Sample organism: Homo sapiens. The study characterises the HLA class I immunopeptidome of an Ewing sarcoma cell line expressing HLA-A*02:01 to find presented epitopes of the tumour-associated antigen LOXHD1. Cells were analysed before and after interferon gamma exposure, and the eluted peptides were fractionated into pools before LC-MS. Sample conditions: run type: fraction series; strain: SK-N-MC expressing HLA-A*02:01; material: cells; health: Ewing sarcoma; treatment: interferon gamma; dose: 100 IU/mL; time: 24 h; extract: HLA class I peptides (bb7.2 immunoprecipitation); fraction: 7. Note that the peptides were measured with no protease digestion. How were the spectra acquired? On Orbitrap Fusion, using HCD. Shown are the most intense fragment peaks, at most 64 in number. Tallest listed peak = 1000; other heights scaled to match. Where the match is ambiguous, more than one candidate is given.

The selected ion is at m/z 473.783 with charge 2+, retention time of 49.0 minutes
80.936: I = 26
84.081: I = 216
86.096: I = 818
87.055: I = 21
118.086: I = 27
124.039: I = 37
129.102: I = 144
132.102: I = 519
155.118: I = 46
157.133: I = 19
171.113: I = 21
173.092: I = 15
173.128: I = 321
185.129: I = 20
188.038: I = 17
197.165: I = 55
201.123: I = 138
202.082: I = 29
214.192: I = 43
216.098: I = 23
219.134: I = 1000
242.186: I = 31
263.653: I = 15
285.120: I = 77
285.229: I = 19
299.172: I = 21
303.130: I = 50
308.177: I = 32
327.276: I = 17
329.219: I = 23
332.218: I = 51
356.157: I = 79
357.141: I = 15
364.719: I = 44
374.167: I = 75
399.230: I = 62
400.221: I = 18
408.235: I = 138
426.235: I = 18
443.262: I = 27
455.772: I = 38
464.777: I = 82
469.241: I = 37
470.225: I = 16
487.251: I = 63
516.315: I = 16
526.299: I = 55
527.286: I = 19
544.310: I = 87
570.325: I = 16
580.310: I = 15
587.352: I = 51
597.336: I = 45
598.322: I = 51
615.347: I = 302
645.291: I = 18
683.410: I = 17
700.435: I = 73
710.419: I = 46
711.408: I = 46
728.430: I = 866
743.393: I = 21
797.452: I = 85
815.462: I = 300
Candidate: KISNTAISI
Assignment confidence: almost certain, 99%
Modified residues: none | Monoisotopic mass: 945.5495 Da | Share of listed intensity explained: 84% | Backbone bonds with an ion: 7 of 8 | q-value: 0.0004 | Protein match: Trifunctional purine biosynthetic protein adenosine-3 (GART, P22102) | Residues: 44-52 | Organism: Homo sapiens
Annotation:
80.936: I = 26 ?
84.081: I = 216 K-NH3 immonium
86.096: I = 818 L/I immonium
87.055: I = 21 N immonium
118.086: I = 27 ?
124.039: I = 37 ?
129.102: I = 144 ?
132.102: I = 519 y1
155.118: I = 46 ?
157.133: I = 19 int AI-CO
171.113: I = 21 ?
173.092: I = 15 int TA
173.128: I = 321 ?
185.129: I = 20 int AI
188.038: I = 17 ?
197.165: I = 55 ?
201.123: I = 138 y2-H2O
202.082: I = 29 int SN
214.192: I = 43 a2
216.098: I = 23 int NT
219.134: I = 1000 y2
242.186: I = 31 b2
263.653: I = 15 b5-H2O 2+
285.120: I = 77 int SNT-H2O
285.229: I = 19 ?
299.172: I = 21 b6-H2O 2+
303.130: I = 50 int SNT
308.177: I = 32 b6 2+
327.276: I = 17 ?
329.219: I = 23 b3
332.218: I = 51 y3
356.157: I = 79 ?
357.141: I = 15 ?
364.719: I = 44 b7 2+
374.167: I = 75 int SNTA
399.230: I = 62 b8-H2O 2+
400.221: I = 18 int NTAI
408.235: I = 138 b8 2+
426.235: I = 18 b4-NH3
443.262: I = 27 b4
455.772: I = 38 ?
464.777: I = 82 p-H2O 2+
469.241: I = 37 ?
470.225: I = 16 ?
487.251: I = 63 ?
516.315: I = 16 a5
526.299: I = 55 b5-H2O
527.286: I = 19 b5-NH3
544.310: I = 87 b5
570.325: I = 16 ?
580.310: I = 15 ?
587.352: I = 51 a6
597.336: I = 45 b6-H2O
598.322: I = 51 b6-NH3
615.347: I = 302 b6
645.291: I = 18 ?
683.410: I = 17 ?
700.435: I = 73 a7
710.419: I = 46 b7-H2O
711.408: I = 46 b7-NH3
728.430: I = 866 b7
743.393: I = 21 ?
797.452: I = 85 b8-H2O
815.462: I = 300 b8